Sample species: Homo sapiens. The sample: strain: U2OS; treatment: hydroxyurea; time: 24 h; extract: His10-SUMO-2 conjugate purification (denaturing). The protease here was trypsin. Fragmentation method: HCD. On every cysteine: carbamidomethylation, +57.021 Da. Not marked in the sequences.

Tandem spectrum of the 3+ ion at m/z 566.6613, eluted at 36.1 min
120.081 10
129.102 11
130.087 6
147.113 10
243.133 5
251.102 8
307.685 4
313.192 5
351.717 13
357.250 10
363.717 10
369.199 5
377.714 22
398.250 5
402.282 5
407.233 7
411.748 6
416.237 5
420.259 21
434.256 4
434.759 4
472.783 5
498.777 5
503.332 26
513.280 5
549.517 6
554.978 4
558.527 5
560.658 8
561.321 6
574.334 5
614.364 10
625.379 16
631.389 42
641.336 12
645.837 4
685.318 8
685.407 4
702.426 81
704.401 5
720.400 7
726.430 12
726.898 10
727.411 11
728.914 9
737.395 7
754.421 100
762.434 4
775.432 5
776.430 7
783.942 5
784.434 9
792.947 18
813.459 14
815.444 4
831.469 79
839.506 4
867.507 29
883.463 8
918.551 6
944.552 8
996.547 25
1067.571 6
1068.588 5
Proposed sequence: IQRLNELEAQTRVK (0.99)
Modified residues: none | Monoisotopic mass: 1696.9584 Da | Explained intensity: 79% | Cleavages seen: 12 of 13
Marked peaks:
120.081 10 unknown
129.102 11 y1-18
130.087 6 y1-17
147.113 10 y1
243.133 5 int. EL
251.102 8 unknown
307.685 4 y5-17^2
313.192 5 b5^2
351.717 13 y6^2
357.250 10 unknown
363.717 10 unknown
369.199 5 b6-17^2
377.714 22 b6^2
398.250 5 b3
402.282 5 y3
407.233 7 y7-18^2
411.748 6 unknown
416.237 5 y7^2
420.259 21 unknown
434.256 4 b7^2
434.759 4 b7^2 M+1
472.783 5 y8^2
498.777 5 b8^2
503.332 26 y4
513.280 5 int. RLNE
549.517 6 unknown
554.978 4 unknown
558.527 5 unknown
560.658 8 precursor-18^3
561.321 6 unknown
574.334 5 unknown
614.364 10 y5-17
625.379 16 b5
631.389 42 y5
641.336 12 unknown
645.837 4 unknown
685.318 8 unknown
685.407 4 unknown
702.426 81 y6
704.401 5 unknown
720.400 7 y12-17^2
726.430 12 a6
726.898 10 b12^2
727.411 11 unknown
728.914 9 y12^2
737.395 7 b6-17
754.421 100 b6
762.434 4 unknown
775.432 5 unknown
776.430 7 b13^2
783.942 5 y13-18^2
784.434 9 y13-17^2
792.947 18 y13^2
813.459 14 y7-18
815.444 4 unknown
831.469 79 y7
839.506 4 a7
867.507 29 b7
883.463 8 unknown
918.551 6 unknown
944.552 8 y8
996.547 25 b8
1067.571 6 unknown
1068.588 5 unknown